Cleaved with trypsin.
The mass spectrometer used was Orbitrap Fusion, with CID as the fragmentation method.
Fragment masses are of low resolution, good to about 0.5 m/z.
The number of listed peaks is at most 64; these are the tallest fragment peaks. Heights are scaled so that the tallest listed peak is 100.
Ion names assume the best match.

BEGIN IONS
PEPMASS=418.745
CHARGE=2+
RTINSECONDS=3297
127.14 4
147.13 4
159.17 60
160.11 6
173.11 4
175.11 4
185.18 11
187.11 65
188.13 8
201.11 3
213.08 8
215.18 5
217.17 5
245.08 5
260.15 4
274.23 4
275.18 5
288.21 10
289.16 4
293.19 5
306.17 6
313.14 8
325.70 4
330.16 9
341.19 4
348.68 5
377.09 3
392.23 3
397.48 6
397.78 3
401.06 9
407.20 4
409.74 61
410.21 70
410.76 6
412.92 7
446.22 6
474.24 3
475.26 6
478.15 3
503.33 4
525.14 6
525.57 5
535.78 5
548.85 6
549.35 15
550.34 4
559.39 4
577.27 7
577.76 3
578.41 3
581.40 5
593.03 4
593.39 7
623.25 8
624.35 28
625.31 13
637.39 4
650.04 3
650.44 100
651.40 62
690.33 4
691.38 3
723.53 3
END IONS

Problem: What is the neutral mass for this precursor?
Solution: In daltons, 835.475, from (m/z − 1.00728) × 2.

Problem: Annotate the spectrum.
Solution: 147.13 is y(1), 407.20 is y(3), 549.35 is y(5), 650.44 is y(6), 187.11 is b(2), 288.21 is b(3), 577.27 is b(6), 690.33 is b(7), 341.19 is b(4)-H2O, 559.39 is b(6)-H2O, 159.17 is a(2), 410.21 is parent-H2O^2+, 550.34 is y(5) isotope

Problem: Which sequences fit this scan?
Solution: SVTAAFIK
Confidence: secure, 99%

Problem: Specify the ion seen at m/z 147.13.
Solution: m/z 147.13: y(1), the last residue (K), charge 1+.

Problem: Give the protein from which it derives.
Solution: Valine--tRNA ligase, mitochondrial (AB1Y20_001147, A0AB34KA75), residues 520 to 527.

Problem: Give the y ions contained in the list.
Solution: y1, y3, y5 and y6.

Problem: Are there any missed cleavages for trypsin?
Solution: Missed cleavages: none.